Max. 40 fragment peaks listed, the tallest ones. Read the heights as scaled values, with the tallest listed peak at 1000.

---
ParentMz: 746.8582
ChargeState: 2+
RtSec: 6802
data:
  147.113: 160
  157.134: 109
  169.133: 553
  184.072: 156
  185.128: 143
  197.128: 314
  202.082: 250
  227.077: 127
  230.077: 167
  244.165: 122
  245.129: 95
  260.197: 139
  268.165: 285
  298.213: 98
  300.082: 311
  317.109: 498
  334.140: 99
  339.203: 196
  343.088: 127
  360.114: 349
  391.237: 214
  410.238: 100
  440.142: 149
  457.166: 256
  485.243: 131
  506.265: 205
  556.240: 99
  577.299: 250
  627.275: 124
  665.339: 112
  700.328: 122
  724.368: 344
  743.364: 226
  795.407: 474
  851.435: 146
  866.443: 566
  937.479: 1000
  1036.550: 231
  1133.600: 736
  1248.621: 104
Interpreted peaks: 147.113: y1, 169.133: int PV-CO, 197.128: int PV, 202.082: int ND-CO, 227.077: b2-H2O, 230.077: int ND, 245.129: int ML, 260.197: y2, 268.165: int PVA, 334.140: int FAD, 339.203: int PVAA, 343.088: b3-NH3, 360.114: b3, 391.237: y3, 410.238: int PVAAA, 440.142: b4-NH3, 457.166: b4, 506.265: y4, 556.240: b5, 577.299: y5, 627.275: b6, 724.368: y6, 795.407: y7, 866.443: y8, 937.479: y9, 1036.550: y10, 1133.600: y11, 1248.621: y12
Proposed peptides:
* [Carbamyl]-SNDPVAAAFADMLK	90%
Chemical formula: C64H101N17O22S | Theoretical neutral mass: 1491.7028 Da | Share of listed intensity explained: 78% | Bonds covered: 12 of 13 | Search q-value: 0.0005 | Taxon: Rattus norvegicus | Order not shown by the fragments: S1-N2

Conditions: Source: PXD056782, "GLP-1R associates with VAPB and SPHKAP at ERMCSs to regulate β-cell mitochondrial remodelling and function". The sample was obtained from Rattus norvegicus. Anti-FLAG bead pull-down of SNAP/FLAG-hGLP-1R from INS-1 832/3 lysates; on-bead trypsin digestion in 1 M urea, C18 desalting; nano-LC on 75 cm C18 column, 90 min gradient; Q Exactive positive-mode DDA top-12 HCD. Experimental condition: material: beta cell line (insulinoma cells); extract: anti-FLAG co-immunoprecipitate, on-bead tryptic digest. The peptides result from digestion with trypsin. Fragmentation: HCD; instrument: Q Exactive.